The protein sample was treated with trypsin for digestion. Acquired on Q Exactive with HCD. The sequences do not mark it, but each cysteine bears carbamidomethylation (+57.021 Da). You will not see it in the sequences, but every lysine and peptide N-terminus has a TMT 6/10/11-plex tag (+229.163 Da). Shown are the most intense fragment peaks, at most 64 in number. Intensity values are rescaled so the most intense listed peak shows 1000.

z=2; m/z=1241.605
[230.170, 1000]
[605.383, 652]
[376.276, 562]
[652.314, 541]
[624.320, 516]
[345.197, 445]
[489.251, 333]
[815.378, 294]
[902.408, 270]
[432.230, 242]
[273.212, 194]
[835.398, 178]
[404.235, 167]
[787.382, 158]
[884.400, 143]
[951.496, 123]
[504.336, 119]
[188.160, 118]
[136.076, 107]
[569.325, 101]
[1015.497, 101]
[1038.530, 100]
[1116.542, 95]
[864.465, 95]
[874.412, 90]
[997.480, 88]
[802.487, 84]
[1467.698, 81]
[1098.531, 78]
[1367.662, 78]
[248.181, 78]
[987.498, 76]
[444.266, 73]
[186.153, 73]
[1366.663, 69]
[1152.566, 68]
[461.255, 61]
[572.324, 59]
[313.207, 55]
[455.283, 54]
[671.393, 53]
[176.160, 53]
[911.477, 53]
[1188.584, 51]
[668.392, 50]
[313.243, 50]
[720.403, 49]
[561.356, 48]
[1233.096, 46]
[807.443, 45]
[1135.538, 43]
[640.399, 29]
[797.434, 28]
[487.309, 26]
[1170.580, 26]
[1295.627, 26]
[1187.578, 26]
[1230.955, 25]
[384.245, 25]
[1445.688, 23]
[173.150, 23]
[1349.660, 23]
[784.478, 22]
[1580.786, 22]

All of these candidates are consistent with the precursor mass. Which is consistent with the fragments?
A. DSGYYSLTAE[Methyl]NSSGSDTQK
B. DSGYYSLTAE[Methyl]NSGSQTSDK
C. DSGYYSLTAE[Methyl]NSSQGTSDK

A

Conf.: 90%
Ions assigned:
  136.076 Y immonium
  230.170 cleaved tag
  345.197 b1
  376.276 y1
  404.235 a2
  432.230 b2
  461.255 a3
  487.309 y2-NH3
  489.251 b3
  504.336 y2
  605.383 y3
  624.320 a4
  652.314 b4
  720.403 y4
  787.382 a5
  807.443 y5
  815.378 b5
  864.465 y6
  874.412 a6
  884.400 b6-H2O
  902.408 b6
  951.496 y7
  987.498 a7
  997.480 y16++
  1015.497 b7
  1038.530 y8
  1098.531 b8-H2O
  1116.542 b8
  1135.538 y9-NH3
  1152.566 y9
  1187.578 b9
  1233.096 precursor-NH3++
  1295.627 y10
  1366.663 y11
  1367.662 y11 M+1
  1467.698 y12
  1580.786 y13